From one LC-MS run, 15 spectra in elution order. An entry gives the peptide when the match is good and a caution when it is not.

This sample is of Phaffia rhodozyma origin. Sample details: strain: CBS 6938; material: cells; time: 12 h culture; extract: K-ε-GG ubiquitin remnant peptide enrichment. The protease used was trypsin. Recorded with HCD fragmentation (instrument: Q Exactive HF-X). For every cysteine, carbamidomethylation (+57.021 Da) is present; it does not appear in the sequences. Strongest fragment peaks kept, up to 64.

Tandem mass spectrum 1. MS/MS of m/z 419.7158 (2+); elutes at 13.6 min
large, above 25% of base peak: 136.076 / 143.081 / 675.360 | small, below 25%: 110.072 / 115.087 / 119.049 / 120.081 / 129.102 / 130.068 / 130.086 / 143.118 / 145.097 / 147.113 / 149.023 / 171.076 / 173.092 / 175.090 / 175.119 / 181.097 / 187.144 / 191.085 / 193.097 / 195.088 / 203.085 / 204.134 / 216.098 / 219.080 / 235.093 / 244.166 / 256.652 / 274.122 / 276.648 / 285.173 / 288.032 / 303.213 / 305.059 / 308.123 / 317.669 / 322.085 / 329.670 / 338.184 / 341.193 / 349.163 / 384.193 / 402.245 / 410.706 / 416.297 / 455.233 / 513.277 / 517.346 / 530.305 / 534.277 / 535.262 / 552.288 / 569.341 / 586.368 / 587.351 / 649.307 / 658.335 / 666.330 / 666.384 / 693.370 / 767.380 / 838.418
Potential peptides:
  SGYQGAVR at M+1 (70%)
Measured neutral mass: 837.417 Da (M+1 peak)
Peak assignments: Y immonium = 136.076, y1 = 175.119, b3 = 308.123, y4 = 402.245, parent-NH3²⁺ = 410.706, y5-NH3 = 513.277, y5 = 530.305, y6 = 693.370

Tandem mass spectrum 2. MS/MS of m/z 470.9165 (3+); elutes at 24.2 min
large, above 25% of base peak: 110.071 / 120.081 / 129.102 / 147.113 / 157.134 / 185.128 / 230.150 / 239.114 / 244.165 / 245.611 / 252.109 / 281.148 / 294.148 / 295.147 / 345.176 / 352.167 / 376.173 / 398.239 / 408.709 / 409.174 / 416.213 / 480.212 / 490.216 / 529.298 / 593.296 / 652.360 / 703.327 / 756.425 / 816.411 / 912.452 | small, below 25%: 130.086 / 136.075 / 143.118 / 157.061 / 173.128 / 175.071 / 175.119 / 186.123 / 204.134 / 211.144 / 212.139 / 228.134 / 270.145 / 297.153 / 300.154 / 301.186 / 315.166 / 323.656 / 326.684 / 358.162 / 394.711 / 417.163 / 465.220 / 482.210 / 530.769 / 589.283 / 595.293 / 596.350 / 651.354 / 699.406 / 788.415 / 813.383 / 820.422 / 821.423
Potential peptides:
  ALNTVVDDHK(gg)GK (80%)
Measured neutral mass: 1409.728 Da
Peak assignments: H immonium = 110.071, y1-H2O = 129.102, y1-NH3 = 130.086, y1 = 147.113, a2 = 157.134, b2 = 185.128, y2-H2O = 186.123, y2 = 204.134, y6 = 813.383, y7 = 912.452

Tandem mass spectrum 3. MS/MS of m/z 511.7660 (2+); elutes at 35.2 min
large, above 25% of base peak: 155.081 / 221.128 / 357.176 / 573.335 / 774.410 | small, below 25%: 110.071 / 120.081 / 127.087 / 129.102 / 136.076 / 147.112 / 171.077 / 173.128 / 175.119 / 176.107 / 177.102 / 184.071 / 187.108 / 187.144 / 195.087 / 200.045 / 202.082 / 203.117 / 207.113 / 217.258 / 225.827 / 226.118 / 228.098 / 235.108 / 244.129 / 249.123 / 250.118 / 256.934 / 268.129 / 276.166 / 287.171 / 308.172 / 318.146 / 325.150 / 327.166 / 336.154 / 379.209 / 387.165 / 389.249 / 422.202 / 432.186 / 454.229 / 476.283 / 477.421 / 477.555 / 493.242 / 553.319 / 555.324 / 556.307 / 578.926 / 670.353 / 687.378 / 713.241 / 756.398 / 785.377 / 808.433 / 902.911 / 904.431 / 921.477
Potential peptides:
  TFSNPSLTR (99%)
Protein's organism: Phaffia rhodozyma | Measured neutral mass: 1021.517 Da | Stretches of unproven order: none
Peak assignments: F immonium = 120.081, y1 = 175.119, SN-H2O internal = 184.071, SN internal = 202.082, FS-CO internal = 207.113, a2 = 221.128, FS internal = 235.108, b2 = 249.123, y2 = 276.166, y5²⁺ = 287.171, b3-H2O = 318.146, b3 = 336.154, y3 = 389.249, b4-H2O = 432.186, y4 = 476.283, y5-H2O = 555.324, y5-NH3 = 556.307, y5 = 573.335, y6-NH3 = 670.353, y6 = 687.378, y7-H2O = 756.398, y7 = 774.410, y8 = 921.477

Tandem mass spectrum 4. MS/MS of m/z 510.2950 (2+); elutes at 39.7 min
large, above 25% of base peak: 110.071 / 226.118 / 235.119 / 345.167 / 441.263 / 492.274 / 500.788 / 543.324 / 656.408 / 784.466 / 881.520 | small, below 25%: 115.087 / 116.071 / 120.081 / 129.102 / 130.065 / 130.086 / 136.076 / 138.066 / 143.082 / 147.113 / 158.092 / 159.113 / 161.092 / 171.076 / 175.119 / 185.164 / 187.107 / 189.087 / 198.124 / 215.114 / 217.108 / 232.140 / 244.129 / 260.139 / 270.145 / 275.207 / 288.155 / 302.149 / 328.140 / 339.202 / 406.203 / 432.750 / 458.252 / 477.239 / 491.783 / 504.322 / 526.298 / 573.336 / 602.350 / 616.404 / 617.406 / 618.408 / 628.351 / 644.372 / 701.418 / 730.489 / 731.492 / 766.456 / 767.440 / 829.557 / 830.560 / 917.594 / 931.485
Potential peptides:
  HPQLPTIGR at M+1 (99%)
Protein's organism: Phaffia rhodozyma | Measured neutral mass: 1018.575 Da (M+1 peak) | Stretches of unproven order: P5-I7
Peak assignments: H immonium = 110.071, y1-NH3 = 158.092, y1 = 175.119, PQ-CO internal = 198.124, y2-NH3 = 215.114, b2-H2O = 217.108, PQ internal = 226.118, y2 = 232.140, b2 = 235.119, PQL internal = 339.202, b3-H2O = 345.167, y8-NH3²⁺ = 432.750, y8²⁺ = 441.263, b4-H2O = 458.252, parent-H2O²⁺ = 500.788, y5-NH3 = 526.298, y5 = 543.324, y6 = 656.408, y7-H2O = 766.456, y7-NH3 = 767.440, y7 = 784.466, y8 = 881.520

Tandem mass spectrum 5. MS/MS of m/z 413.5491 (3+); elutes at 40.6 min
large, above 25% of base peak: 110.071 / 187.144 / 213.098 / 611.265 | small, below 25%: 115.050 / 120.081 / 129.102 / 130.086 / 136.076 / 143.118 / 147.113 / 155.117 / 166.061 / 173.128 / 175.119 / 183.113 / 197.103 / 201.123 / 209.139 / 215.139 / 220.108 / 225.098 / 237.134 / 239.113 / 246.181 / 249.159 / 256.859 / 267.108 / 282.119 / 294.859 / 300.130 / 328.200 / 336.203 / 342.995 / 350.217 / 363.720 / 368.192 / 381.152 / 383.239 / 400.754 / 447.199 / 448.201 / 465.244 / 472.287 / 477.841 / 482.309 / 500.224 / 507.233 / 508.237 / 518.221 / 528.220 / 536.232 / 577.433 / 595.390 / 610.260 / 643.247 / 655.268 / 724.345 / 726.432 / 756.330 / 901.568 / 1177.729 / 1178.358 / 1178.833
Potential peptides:
  HEGGFDIVHVK at M+1 (99%)
Protein's organism: Phaffia rhodozyma | Measured neutral mass: 1237.625 Da (M+1 peak) | Stretches of unproven order: H1-E2
Peak assignments: H immonium = 110.071, F immonium = 120.081, y1-H2O = 129.102, y1-NH3 = 130.086, y1 = 147.113, a2 = 239.113, y2 = 246.181, b2 = 267.108, VHV internal = 336.203, IVH internal = 350.217, b4 = 381.152, y3 = 383.239, DIVH internal = 465.244, y4 = 482.309, a5 = 500.224, b5 = 528.220, y5 = 595.390, b6 = 643.247, b7 = 756.330

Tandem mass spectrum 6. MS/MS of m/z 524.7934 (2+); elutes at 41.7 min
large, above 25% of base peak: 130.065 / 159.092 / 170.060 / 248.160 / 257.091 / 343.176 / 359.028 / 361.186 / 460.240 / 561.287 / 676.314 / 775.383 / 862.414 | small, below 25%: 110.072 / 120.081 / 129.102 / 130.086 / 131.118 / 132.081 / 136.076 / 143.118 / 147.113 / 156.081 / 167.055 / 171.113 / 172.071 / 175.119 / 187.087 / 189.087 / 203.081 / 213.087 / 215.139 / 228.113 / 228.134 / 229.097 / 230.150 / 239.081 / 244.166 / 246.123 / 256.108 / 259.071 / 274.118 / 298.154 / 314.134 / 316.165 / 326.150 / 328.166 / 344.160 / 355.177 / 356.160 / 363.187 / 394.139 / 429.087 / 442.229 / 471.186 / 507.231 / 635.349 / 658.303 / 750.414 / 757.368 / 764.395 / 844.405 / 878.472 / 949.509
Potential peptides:
  VAGANTAGFIK (80%)
Measured neutral mass: 1047.572 Da
Peak assignments: F immonium = 120.081, y1-H2O = 129.102, y1-NH3 = 130.086, a2 = 143.118, y1 = 147.113, b2 = 171.113, b3 = 228.134, y7 = 750.414, y9 = 878.472, y10 = 949.509

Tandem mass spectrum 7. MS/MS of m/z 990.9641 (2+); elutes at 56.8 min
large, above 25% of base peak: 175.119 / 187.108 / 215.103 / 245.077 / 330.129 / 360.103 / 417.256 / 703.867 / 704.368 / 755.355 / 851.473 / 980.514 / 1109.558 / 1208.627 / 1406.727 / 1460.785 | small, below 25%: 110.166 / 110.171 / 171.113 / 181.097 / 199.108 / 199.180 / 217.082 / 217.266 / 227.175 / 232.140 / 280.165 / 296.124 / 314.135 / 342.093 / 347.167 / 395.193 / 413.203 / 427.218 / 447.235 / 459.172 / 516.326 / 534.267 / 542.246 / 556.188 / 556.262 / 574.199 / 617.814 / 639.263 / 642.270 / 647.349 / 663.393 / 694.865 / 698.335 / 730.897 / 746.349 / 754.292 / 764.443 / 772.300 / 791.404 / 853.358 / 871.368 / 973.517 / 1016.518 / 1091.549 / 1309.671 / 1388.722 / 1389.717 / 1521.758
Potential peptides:
  DVDEDPTVEESTFVK(gg)R at M+1 (99%)
Protein's organism: Phaffia rhodozyma | Measured neutral mass: 1979.914 Da (M+1 peak) | Stretches of unproven order: D1-V2
Peak assignments: PT-CO internal = 171.113, y1 = 175.119, PT-H2O internal = 181.097, a2 = 187.108, PT internal = 199.108, b2 = 215.103, ES internal = 217.082, DE internal = 245.077, DPT-H2O internal = 296.124, DPT internal = 314.135, b3 = 330.129, DED-H2O internal = 342.093, DED internal = 360.103, DPTV internal = 413.203, y2 = 417.256, PTVE internal = 427.218, b4 = 459.172, y3 = 516.326, b5-H2O = 556.188, PTVEE internal = 556.262, b5 = 574.199, y4 = 663.393, y11-H2O²⁺ = 694.865, y11²⁺ = 703.867, y11²⁺ M+1 = 704.368, b7-H2O = 754.292, y5 = 764.443, b7 = 772.300, y6 = 851.473, b8-H2O = 853.358, b8 = 871.368, y7 = 980.514, y8-H2O = 1091.549, y8 = 1109.558, y9 = 1208.627, y10 = 1309.671, y11-H2O = 1388.722, y11-H2O M+1 = 1389.717, y11 = 1406.727, y12 = 1521.758

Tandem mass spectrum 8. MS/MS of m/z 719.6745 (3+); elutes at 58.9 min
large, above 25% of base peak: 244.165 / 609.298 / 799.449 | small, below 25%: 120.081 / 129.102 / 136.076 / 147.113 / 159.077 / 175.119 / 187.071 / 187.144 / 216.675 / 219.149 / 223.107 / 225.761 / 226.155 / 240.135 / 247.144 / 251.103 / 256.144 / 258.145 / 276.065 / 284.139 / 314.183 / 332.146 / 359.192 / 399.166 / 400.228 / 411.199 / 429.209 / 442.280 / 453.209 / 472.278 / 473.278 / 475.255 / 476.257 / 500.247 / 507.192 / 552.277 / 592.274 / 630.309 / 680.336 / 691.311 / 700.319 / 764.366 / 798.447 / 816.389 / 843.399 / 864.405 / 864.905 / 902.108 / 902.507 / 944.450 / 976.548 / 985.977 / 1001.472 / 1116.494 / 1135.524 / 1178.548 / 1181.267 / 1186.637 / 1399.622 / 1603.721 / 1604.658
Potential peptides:
  DAK(gg)AEKPWDGTYAGVYDR at M+1 (99%)
Measured neutral mass: 2156.002 Da (M+1 peak) | Stretches of unproven order: D1-A2, P7-W8, Y16-D17
Peak assignments: Y immonium = 136.076, a2 = 159.077, y1 = 175.119, b2 = 187.071, PWD internal = 399.166, b3-H2O = 411.199, b3 = 429.209, y3 = 453.209, b4 = 500.247, y4 = 552.277, y5-NH3 = 592.274, y5 = 609.298, y6 = 680.336, y12-H2O²⁺ = 691.311, y12²⁺ = 700.319, y13²⁺ = 764.366, y7 = 843.399, y15²⁺ = 864.405, y15²⁺ M+1 = 864.905, y8 = 944.450, y9 = 1001.472, y10 = 1116.494, y12 = 1399.622

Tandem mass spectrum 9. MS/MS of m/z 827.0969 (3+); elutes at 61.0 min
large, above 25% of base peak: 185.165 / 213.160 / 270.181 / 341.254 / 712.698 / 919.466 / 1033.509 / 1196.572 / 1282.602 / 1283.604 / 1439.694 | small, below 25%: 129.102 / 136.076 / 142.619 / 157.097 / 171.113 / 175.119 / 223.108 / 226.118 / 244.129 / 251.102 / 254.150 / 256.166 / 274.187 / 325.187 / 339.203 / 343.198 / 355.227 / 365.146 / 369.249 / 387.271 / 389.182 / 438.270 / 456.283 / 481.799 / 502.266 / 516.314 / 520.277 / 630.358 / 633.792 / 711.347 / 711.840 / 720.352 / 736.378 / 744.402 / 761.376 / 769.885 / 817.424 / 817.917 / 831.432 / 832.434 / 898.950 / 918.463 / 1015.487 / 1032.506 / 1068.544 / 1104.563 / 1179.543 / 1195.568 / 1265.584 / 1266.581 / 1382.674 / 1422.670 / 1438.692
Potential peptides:
  VATAPK(gg)CGDCGTALPGVPALRPR at M+1 (80%)
Measured neutral mass: 2478.269 Da (M+1 peak)
Peak assignments: b2 = 171.113, y1 = 175.119, b3-H2O = 254.150, b4-H2O = 325.187, b4 = 343.198, y6²⁺ = 355.227, y9²⁺ = 481.799, y20³⁺ = 736.378, y17²⁺ = 898.950, y19²⁺ = 1068.544

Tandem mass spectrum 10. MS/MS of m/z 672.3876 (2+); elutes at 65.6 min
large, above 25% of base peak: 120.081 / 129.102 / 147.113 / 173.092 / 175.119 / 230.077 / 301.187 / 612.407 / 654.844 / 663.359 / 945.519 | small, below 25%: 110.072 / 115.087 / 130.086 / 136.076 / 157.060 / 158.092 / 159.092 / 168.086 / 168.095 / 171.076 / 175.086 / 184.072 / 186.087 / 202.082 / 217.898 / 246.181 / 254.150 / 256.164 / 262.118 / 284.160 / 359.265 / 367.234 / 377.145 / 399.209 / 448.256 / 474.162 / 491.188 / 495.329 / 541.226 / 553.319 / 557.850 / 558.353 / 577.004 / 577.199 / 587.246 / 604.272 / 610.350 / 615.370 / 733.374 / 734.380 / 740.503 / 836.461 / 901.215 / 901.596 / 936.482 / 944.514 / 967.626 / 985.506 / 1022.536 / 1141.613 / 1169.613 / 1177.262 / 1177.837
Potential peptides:
  NN(deam)FNLKPGVIVK (90%)
  N(deam)NFNLKPGVIVK (10%)
Protein's organism: Phaffia rhodozyma | Measured neutral mass: 1342.761 Da | Stretches of unproven order: P7-V9
Peak assignments for the first candidate: F immonium = 120.081, y1-H2O = 129.102, y1-NH3 = 130.086, y1 = 147.113, a2 = 202.082, b2 = 230.077, y2 = 246.181, PGV internal = 254.150, y3 = 359.265, PGVI internal = 367.234, b3 = 377.145, b4-NH3 = 474.162, b4 = 491.188, y10²⁺ = 557.850, y10²⁺ M+1 = 558.353, b5-NH3 = 587.246, b5 = 604.272, y6 = 612.407, y11²⁺ = 615.370, y7 = 740.503, y9 = 967.626, b9 = 985.506

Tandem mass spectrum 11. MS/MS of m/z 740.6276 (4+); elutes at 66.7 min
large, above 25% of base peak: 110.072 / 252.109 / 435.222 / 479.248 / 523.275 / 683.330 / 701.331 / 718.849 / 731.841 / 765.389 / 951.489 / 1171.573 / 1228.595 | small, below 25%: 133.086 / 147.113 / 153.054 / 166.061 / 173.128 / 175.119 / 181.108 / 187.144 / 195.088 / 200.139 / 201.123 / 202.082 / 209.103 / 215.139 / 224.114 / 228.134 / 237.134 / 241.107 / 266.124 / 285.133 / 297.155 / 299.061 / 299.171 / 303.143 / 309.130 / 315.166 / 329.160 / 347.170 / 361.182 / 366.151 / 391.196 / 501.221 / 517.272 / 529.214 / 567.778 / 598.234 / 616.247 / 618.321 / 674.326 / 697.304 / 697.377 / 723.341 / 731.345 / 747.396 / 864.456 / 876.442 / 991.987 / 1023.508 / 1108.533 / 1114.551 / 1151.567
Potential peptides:
  ISNITLTPGHDGTQSATIQFEK(gg)ESAAK at M+1 (75%)
  ISNITLTPGHDGTQSATIQFEKESAAK(gg) at M+1 (15%)
Protein's organism: Phaffia rhodozyma | Measured neutral mass: 2958.481 Da (M+1 peak)
Peak assignments for the first candidate: H immonium = 110.072, y1 = 147.113, a2 = 173.128, y2-H2O = 200.139, b2 = 201.123, b3-H2O = 297.155, b3 = 315.166, y9-NH3²⁺ = 567.778, y6 = 747.396, y7 = 876.442, y8 = 1023.508, y20²⁺ = 1108.533, y9 = 1151.567

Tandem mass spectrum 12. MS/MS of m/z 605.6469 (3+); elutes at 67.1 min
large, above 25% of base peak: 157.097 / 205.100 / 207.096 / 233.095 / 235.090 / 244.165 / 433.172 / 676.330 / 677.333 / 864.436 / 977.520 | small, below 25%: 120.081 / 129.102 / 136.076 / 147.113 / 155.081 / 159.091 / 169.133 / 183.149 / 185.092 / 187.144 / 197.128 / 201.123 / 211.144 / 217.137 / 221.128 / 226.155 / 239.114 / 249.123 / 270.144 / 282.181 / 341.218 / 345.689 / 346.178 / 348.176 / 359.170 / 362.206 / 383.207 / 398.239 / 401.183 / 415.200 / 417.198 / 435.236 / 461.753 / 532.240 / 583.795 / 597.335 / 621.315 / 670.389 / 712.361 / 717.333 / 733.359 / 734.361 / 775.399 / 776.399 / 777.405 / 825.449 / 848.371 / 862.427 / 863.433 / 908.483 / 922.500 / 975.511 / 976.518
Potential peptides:
  THPVWPSSPLDQAGPPK at M+1 (99%)
Protein's organism: Phaffia rhodozyma | Measured neutral mass: 1813.919 Da (M+1 peak) | Stretches of unproven order: T1-H2, P3-V4, P6-S8, Q12-A13
Peak assignments: y1-H2O = 129.102, y1 = 147.113, W immonium = 159.091, y2-H2O = 226.155, b2 = 239.114, y2 = 244.165, y3 = 341.218, y4 = 398.239, b4 = 435.236, y9²⁺ = 461.753, y6 = 597.335, b5 = 621.315, y7 = 712.361, y8 = 825.449, y9 = 922.500

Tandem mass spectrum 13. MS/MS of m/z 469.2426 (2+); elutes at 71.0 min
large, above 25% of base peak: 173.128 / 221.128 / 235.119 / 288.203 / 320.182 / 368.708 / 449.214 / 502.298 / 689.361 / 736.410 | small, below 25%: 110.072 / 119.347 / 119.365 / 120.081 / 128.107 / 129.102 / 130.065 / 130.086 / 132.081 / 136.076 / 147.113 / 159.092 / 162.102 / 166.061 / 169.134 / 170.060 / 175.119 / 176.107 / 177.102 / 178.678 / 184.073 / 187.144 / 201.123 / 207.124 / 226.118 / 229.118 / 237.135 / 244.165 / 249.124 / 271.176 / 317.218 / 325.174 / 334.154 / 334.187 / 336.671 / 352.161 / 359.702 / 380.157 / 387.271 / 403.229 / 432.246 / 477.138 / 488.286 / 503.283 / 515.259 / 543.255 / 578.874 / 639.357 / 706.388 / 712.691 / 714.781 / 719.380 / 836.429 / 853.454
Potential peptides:
  TFWADGLK (95%)
Protein's organism: Phaffia rhodozyma | Measured neutral mass: 936.471 Da | Stretches of unproven order: G6-L7
Peak assignments: F immonium = 120.081, y1-H2O = 129.102, y1-NH3 = 130.086, y1 = 147.113, W immonium = 159.092, a2 = 221.128, b2 = 249.124, y3 = 317.218, y6-NH3²⁺ = 336.671, y4 = 432.246, y5 = 503.283, y6 = 689.361, y7 = 836.429

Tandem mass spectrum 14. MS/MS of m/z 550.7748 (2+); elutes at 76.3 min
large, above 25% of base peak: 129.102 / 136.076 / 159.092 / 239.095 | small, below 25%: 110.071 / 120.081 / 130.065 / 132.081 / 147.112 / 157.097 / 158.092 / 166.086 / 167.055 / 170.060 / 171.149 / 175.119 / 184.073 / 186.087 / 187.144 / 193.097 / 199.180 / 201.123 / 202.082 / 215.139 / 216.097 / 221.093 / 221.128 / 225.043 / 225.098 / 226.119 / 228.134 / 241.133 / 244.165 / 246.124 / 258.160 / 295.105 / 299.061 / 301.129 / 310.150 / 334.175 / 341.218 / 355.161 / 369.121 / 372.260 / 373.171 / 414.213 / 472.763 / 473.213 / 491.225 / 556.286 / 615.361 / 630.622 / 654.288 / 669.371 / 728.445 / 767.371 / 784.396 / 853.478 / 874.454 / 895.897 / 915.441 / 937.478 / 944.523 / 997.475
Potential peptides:
  YGLIYHSTF (90%)
Protein's organism: Phaffia rhodozyma | Measured neutral mass: 1099.535 Da | Stretches of unproven order: H6-T8
Peak assignments: H immonium = 110.071, F immonium = 120.081, Y immonium = 136.076, y1 = 166.086, a2 = 193.097, b2 = 221.093, b3 = 334.175, IYH internal = 414.213, y4-H2O = 473.213, y4 = 491.225, y5 = 654.288, y6 = 767.371, y8 = 937.478

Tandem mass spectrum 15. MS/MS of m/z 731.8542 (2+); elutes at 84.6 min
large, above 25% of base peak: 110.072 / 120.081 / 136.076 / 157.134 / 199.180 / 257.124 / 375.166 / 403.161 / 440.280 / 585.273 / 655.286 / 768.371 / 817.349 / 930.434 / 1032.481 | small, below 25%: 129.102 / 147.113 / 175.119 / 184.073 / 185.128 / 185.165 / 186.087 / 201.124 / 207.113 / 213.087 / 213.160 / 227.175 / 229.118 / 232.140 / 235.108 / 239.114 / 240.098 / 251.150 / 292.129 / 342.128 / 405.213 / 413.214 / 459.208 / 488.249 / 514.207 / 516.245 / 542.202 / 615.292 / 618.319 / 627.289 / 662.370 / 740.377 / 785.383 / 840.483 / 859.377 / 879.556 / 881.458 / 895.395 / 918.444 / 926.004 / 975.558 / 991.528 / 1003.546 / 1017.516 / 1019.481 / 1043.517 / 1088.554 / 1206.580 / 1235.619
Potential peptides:
  QGAYLLSDMAHISG (99%)
Protein's organism: Phaffia rhodozyma | Measured neutral mass: 1461.694 Da | Stretches of unproven order: Q1-G2, S7-D8, M9-A10, H11-G14
Peak assignments: H immonium = 110.072, Y immonium = 136.076, b2 = 186.087, b3-H2O = 239.114, b3-NH3 = 240.098, b3 = 257.124, GAY internal = 292.129, b4-NH3 = 403.161, GAYL internal = 405.213, y4 = 413.214, b5-NH3 = 516.245, b11-H2O²⁺ = 585.273, y6 = 615.292, y8 = 817.349, y9 = 930.434, b10-H2O = 1032.481, y10 = 1043.517, y11 = 1206.580